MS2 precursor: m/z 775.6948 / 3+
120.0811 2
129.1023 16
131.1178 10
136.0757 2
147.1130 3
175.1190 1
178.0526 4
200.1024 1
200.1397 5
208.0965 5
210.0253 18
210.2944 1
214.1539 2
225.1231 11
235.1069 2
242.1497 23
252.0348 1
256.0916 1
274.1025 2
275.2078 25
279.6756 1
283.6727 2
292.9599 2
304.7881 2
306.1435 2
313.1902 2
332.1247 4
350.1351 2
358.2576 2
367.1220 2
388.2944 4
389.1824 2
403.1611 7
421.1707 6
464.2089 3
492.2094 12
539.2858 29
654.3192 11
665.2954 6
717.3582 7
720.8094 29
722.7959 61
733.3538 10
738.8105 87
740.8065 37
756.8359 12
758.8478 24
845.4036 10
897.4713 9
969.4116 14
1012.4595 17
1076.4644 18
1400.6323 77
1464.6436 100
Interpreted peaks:
y1: 147.1130
y2: 275.2078
y3: 388.2944
y4: 539.2858
y5: 654.3192
y9: 1076.4644
y12: 1464.6436
b2: 242.1497
b3: 313.1902
b7: 733.3538
b17^2: 969.4116
y1-18: 129.1023
y9-64: 1012.4595
b2-17: 225.1231
a2: 214.1539
int(ADS-18): 256.0916
int(ADS): 274.1025
int(SFA): 306.1435
int(DSF-18): 332.1247
int(DSF): 350.1351
int(PQY): 389.1824
int(ADSF): 421.1707
immonium F: 120.0811
immonium Y: 136.0757
Sequences that fit:
- LQADSFAKPQYSSTM[Oxidation]DC[Trioxidation]LKK 0.90
Monoisotopic mass: 2324.0664 Da
Mass error: -1.7 ppm
Bonds covered: 10 of 19
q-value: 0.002
Measured neutral mass: 2324.063 Da
Residues whose order the peaks leave open: L1-Q2, D4-A7, P9-Y11, S12-M15

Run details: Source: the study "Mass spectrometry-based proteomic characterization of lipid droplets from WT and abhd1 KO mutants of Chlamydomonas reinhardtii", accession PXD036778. The sample analysed here came from Chlamydomonas reinhardtii. Lipid droplets were isolated from nitrogen-starved Chlamydomonas reinhardtii wild type and two abhd1 insertional knockout mutants. Label-free proteomics compares the LD protein composition between the mutants and wild type, with three replicates each. The sample: material: isolated lipid droplets; treatment: nitrogen starvation; genotype: abhd1-2 knockout. Protease: trypsin. The instrument in this experiment was Q Exactive HF.